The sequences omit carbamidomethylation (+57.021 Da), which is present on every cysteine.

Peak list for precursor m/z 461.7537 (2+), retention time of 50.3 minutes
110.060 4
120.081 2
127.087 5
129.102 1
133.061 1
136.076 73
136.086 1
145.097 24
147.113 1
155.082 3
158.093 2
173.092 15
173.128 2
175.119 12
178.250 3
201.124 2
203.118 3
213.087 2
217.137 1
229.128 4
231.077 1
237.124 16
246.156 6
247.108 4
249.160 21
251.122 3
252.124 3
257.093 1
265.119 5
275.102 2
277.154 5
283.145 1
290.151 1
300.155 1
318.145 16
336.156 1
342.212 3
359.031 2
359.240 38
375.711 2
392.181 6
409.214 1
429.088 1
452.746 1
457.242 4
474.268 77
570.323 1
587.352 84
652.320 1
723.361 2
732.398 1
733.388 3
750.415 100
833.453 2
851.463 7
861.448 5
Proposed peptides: {"ATYLDLAR": 0.99}
PTMs: none
Formula: C41H67N11O13
Calculated monoisotopic mass: 921.4920 Da
Bonds covered: 7 of 7
Precursor neutral mass: 921.493 Da
Stretches of unproven order: none
Annotated peaks: 136.08 imm(Y); 145.10 a2+; 155.08 b2-H2O+; 158.09 y1-NH3+; 173.09 b2+; 175.12 y1+; 229.13 y2-NH3+; 237.12 internal TY-CO; 246.16 y2+; 247.11 internal TY-H2O; 249.16 internal YL-CO; 265.12 internal TY; 277.15 internal YL; 300.16 internal DLA; 318.15 b3-H2O+; 336.16 b3+; 342.21 y3-NH3+; 359.24 y3+; 375.71 y6++; 392.18 internal YLD; 452.75 p-H2O++; 457.24 y4-NH3+; 474.27 y4+; 570.32 y5-NH3+; 587.35 y5+; 732.40 y6-H2O+; 733.39 y6-NH3+; 750.42 y6+; 833.45 y7-H2O+; 851.46 y7+

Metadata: The specimen is from Moorella thermoacetica ATCC 39073. Sample details: strain: ATCC 39073. Proteins were subjected to digestion with trypsin. Acquisition details: instrument Orbitrap Fusion Lumos, fragmentation HCD.